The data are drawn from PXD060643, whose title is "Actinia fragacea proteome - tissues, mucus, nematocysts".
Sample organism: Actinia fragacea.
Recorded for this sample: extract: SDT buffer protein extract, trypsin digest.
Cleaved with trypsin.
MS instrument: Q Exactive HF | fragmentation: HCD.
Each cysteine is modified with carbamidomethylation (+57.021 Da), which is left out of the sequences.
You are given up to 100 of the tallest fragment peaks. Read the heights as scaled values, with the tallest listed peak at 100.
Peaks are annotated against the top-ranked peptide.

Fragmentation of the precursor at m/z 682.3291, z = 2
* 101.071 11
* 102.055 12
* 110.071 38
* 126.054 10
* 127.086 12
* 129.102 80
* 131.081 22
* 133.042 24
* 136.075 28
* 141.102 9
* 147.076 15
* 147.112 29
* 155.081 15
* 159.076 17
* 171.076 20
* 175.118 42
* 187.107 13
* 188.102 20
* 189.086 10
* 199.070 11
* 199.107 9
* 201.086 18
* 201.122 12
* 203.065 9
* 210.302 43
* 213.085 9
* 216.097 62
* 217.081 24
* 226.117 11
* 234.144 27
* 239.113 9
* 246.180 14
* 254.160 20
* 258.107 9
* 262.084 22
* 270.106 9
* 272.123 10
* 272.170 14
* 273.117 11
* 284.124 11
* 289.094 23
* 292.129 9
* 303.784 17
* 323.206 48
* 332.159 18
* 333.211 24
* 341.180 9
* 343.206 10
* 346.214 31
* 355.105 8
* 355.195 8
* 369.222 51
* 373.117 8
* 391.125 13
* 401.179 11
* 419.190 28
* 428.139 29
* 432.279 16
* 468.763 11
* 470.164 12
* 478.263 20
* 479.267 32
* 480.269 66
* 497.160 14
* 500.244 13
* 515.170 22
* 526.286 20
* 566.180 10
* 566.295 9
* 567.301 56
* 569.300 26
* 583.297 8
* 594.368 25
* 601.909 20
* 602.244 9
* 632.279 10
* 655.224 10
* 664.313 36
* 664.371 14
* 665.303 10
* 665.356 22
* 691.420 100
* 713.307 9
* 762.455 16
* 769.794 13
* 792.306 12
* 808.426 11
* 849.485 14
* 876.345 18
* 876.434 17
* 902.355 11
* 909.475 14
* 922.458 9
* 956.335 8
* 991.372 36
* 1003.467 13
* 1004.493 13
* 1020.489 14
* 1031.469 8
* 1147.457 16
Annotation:
175.12: y1+ +R
272.17: y2+ +P
369.22: y3+ +P
594.37: y5+ +PK
691.42: y6+ +P
346.21: y6++
762.46: y7+ +A
849.49: y8+ +S
468.76: y9++ +S
428.14: b4+
515.17: b5+ +S
254.16: y2-H2O+
497.16: b5-H2O+
655.22: b7-H2O+
323.21: int PPK
101.07: Q immonium
Interpretation: [-17.0265]-QNSDSSAPPKPPR
Estimated probability: 0.85
Next best: [-17.0265]-QSNDSSAPPKPPR, 0.10
Chemical formula: C57H90N18O21; Error: -6.7 ppm; Explained intensity: 23%; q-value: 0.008; Precursor neutral mass: 1362.644 Da